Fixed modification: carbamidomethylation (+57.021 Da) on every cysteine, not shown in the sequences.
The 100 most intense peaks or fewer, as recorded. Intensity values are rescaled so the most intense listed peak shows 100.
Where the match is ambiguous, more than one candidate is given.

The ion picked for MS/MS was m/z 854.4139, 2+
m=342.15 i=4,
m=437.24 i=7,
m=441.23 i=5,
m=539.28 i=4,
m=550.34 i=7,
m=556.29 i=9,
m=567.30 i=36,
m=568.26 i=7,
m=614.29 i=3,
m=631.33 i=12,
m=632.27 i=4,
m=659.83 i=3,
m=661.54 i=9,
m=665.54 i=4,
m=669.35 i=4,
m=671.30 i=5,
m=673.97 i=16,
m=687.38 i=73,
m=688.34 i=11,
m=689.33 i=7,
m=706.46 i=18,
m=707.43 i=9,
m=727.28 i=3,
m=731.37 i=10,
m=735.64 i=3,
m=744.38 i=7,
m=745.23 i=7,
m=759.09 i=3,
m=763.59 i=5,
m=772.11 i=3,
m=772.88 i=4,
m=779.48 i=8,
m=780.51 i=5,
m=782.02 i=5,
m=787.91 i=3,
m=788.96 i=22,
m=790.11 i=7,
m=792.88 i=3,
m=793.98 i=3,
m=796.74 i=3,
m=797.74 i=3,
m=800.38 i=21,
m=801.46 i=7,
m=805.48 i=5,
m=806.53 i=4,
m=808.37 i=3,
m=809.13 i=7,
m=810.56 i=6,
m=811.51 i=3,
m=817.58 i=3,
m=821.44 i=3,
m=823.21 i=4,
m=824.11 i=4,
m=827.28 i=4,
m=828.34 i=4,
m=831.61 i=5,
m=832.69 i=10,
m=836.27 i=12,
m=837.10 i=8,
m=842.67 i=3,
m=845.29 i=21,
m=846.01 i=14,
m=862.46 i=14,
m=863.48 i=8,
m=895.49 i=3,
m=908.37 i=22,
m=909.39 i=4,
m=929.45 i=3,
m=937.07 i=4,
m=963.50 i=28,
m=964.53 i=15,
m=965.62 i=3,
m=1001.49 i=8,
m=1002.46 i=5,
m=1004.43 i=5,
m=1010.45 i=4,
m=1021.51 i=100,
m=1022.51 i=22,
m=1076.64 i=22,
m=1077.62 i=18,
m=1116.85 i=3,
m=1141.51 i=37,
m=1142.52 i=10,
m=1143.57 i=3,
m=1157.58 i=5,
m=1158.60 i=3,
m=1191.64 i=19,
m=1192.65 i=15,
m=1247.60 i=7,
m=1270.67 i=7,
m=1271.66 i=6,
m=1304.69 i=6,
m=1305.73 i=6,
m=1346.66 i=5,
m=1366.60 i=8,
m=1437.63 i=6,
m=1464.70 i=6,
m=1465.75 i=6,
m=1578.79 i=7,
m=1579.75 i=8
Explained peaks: 342.15 b3, 539.28 a5, 550.34 b5-NH3, 567.30 b5, 568.26 b5 iso1, 669.35 y6-H2O, 673.97 b12++, 687.38 y6, 688.34 y6 iso1, 731.37 b13++, 779.48 b7, 800.38 y7, 801.46 y7 iso1, 845.29 parent-H2O++, 908.37 b8, 909.39 b8 iso1, 929.45 y8, 1004.43 b9-NH3, 1021.51 b9, 1022.51 b9 iso1, 1141.51 y10, 1142.52 y10 iso1, 1247.60 b11, 1346.66 b12, 1366.60 y12, 1437.63 y13
Assignment: NRAPQPDELPEVDN[+0.9840]L (prob. 0.98)
Molecular formula: C72H114N20O28; Calculated mass: 1706.8111 Da; Mass error: +1.2 ppm; Share of listed intensity explained: 47%; Backbone bonds with an ion: 9 of 14; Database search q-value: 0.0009; Observed mass: 1706.813 Da; Order not fixed by the main ion series: N1-R2, P4-Q5, P6-D7, P10-E11, N14-L15

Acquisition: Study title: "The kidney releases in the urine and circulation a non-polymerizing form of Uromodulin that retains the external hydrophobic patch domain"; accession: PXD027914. The specimen is from Homo sapiens. Recorded for this sample: method: Orbitrap Fusion Lumos, chymotrypsin digest, CID. Protease used: chymotrypsin. The spectra were recorded with CID fragmentation. Fragment masses are of low resolution, good to about 0.5 m/z.